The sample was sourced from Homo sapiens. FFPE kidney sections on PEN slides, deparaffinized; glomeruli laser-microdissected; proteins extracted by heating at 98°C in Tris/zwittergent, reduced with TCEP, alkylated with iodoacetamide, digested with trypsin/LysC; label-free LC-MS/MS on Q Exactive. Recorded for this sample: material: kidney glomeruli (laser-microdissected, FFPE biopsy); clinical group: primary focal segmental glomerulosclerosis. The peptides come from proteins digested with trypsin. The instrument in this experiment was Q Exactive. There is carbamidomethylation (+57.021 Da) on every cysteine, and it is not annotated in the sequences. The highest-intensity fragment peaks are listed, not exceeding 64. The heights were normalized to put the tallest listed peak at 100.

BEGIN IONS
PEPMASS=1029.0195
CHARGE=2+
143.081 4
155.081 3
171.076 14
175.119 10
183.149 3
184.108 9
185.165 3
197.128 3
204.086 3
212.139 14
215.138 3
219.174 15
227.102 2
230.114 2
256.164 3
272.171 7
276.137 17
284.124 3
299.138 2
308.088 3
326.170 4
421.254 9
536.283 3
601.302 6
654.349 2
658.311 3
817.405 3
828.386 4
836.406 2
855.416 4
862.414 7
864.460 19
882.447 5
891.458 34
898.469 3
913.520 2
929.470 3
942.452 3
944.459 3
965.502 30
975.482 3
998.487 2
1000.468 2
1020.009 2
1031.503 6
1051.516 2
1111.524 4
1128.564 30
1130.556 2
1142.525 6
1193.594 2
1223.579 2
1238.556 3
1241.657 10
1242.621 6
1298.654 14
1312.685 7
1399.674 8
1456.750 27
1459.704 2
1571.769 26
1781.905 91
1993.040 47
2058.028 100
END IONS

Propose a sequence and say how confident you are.
1. M[Oxidation]KPLDGSALYTGSALDFVR: 99%

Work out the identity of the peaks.
y17: 1781.905
y17++: 891.458
y10: 1128.564
y9: 965.502
y14: 1456.750
y15: 1571.769
y8: 864.460
b2: 276.137
b2-CH4SO: 212.139
y1: 175.119
y11: 1241.657
y3: 421.254
y12: 1312.685
b5: 601.302
y17-H2O++: 882.447
int(PLD): 326.170
b9: 929.470
y4: 536.283
b11: 1193.594
parent-H2O++: 1020.009

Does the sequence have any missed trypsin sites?
The peptide contains none.

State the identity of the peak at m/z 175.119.
Peak at m/z 175.119, assigned y1: the last residue (R), charge 1+.